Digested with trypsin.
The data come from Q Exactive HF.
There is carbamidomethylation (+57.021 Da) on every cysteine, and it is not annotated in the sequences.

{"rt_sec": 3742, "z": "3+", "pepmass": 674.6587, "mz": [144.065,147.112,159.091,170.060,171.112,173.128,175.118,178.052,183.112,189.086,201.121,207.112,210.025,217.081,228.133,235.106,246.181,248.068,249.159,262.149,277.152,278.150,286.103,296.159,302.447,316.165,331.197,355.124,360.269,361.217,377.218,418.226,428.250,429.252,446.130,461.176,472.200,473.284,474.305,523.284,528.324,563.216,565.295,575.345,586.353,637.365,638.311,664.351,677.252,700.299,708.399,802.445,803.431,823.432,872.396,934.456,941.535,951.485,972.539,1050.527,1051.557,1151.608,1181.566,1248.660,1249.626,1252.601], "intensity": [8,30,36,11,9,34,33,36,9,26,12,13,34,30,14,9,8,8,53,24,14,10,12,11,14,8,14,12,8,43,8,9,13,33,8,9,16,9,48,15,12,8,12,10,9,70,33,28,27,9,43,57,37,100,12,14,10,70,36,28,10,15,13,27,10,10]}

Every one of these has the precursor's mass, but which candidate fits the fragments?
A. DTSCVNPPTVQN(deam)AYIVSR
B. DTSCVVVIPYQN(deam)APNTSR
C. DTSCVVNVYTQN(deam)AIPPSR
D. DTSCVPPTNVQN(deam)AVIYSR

A
Count of matched b and y ions: 13 for A, 4 for B, 4 for C and 8 for D.

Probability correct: 0.98
Explained peaks: 823.432: y7, 951.485: y8, 637.365: y5, 249.159: int(YI-CO), 474.305: y4, 708.399: y6, 361.217: y3, 173.128: int(TV-CO), 638.311: int(PPTVQN(deam)), 175.118: y1, 217.081: b2, 664.351: y12-H2O^2, 1248.660: y11, 677.252: b6, 189.086: a2, 262.149: y2, 1151.608: y10, 523.284: int(PPTVQ), 934.456: y8-NH3, 228.133: int(VQ), 277.152: int(YI), 207.112: int(AY-CO), 201.121: int(TV), 286.103: b3-H2O, 296.159: int(PPT), 278.150: int(PPT-H2O), 235.106: int(AY), 183.112: int(TV-H2O), 461.176: int(SCVN), 563.216: b5, 446.130: b4-H2O, 248.068: int(SC)